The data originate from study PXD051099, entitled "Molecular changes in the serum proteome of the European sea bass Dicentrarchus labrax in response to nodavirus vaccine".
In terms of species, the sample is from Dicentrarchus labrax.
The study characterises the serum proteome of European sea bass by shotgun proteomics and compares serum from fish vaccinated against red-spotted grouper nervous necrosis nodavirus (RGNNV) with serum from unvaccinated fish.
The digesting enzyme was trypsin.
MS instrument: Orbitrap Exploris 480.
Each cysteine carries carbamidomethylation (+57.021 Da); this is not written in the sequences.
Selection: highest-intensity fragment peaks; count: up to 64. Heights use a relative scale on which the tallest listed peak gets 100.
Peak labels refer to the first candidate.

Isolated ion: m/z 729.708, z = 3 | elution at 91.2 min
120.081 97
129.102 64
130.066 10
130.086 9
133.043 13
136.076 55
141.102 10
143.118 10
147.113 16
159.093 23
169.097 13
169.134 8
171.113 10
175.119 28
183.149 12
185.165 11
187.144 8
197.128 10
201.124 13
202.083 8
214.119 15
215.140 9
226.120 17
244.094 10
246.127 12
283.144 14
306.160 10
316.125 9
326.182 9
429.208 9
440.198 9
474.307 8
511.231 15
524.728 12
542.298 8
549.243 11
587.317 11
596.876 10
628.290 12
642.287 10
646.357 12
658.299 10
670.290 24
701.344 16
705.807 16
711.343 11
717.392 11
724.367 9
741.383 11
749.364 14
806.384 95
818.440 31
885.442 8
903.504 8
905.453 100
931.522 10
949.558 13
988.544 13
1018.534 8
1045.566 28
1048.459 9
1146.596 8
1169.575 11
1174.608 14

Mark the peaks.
{"175.119": "y1+ +R", "306.160": "y2+ +M", "549.243": "y4+ +NE", "749.364": "y6+ +SL", "806.384": "y7+ +G", "905.453": "y8+ +V", "1018.534": "y9+ +I", "214.119": "b2+ +VN", "628.290": "b6+", "741.383": "b7+ +I", "1169.575": "b11+", "316.125": "int(SNN)", "429.208": "int(LSNN)"}

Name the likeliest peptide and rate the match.
1) VNEDGLILSNNIVGSLNEMR (confidence 99%)